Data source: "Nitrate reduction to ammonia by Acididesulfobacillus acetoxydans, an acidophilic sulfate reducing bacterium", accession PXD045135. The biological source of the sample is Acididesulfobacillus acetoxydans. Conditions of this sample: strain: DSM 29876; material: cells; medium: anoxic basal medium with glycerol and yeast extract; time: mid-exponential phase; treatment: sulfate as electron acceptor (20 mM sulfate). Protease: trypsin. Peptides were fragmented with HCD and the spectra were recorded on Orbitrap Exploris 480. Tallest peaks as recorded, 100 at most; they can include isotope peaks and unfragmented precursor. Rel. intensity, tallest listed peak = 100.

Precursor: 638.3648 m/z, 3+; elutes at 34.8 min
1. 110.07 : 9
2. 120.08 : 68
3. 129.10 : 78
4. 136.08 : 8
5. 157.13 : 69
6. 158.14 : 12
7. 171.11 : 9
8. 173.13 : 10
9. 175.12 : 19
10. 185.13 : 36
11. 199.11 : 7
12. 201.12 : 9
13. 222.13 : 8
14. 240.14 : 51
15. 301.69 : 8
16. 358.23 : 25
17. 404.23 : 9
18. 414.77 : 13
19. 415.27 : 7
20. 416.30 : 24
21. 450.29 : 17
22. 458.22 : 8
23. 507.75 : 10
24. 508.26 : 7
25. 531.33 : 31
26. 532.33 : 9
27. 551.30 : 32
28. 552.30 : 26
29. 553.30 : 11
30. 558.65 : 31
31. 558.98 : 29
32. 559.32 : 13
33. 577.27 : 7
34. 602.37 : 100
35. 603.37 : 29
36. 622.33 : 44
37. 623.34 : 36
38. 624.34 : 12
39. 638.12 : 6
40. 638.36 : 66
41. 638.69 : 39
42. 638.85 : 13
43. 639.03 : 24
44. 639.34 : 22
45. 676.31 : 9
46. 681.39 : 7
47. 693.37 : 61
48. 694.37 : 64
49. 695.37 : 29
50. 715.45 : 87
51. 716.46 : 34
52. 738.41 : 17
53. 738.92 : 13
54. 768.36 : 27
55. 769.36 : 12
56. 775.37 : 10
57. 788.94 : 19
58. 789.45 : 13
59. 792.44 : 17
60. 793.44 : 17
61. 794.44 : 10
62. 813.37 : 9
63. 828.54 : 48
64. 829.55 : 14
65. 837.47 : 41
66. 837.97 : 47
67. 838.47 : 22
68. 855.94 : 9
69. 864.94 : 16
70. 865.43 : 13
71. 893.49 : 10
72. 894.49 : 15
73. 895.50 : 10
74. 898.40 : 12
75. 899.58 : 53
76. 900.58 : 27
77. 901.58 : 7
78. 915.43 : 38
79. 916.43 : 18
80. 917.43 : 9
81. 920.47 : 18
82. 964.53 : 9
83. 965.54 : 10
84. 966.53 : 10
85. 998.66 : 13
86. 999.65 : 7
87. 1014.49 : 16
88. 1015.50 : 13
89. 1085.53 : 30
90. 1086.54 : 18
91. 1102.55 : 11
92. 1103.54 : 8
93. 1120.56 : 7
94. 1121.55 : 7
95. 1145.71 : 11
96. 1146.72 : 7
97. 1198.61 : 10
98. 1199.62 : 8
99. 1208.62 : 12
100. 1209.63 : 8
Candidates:
- (pyro)-QKPTNSEFVALLADKLR (confidence 90%)
Formula: C86H141N23O26
Error: +16.1 ppm
Intensity explained: 60%
Taxon: Acididesulfobacillus acetoxydans
Stretches of unproven order: Q1-K2, S6-E7, K15-L16
Ions assigned:
y1	175.12
y3	416.30
y4	531.33
y5	602.37
y5^2	301.69
y6	715.45
y6^2	358.23
y7	828.54
y7^2	414.77
y8	899.58
y8^2	450.29
y10	1145.71
y12^2	681.39
y13^2	738.41
y14^2	788.94
y15^2	837.47
y15^3	558.65
b2	240.14
b7	768.36
b8	915.43
b8^2	458.22
b9	1014.49
b9^2	507.75
b10	1085.53
b11	1198.61
b2-H2O	222.13
b8-NH3	898.40
p^3	638.36
int. VA	171.11
int. PT	199.11
immonium F	120.08
y7^2 isotope	415.27
b9^2 isotope	508.26
y4 isotope	532.33
y15^3 isotope	558.98
y5 isotope	603.37
p^3 isotope	638.69
p^3 2nd isotope	639.03
y6 isotope	716.46
y13^2 isotope	738.92
b7 isotope	769.36
y14^2 isotope	789.45
y7 isotope	829.55
y15^2 isotope	837.97
y15^2 2nd isotope	838.47
y8 isotope	900.58
y8 2nd isotope	901.58
b8 isotope	916.43
b8 2nd isotope	917.43
b9 isotope	1015.50
b10 isotope	1086.54
y10 isotope	1146.72
b11 isotope	1199.62
Likely also present: ALFDEKGWATVAAFQTR/3 at m/z 637.67, with b2 185.13, y3 404.23, y4 551.30, y5 622.33, y6 693.37, y7 792.44, y8 893.49, y9 964.53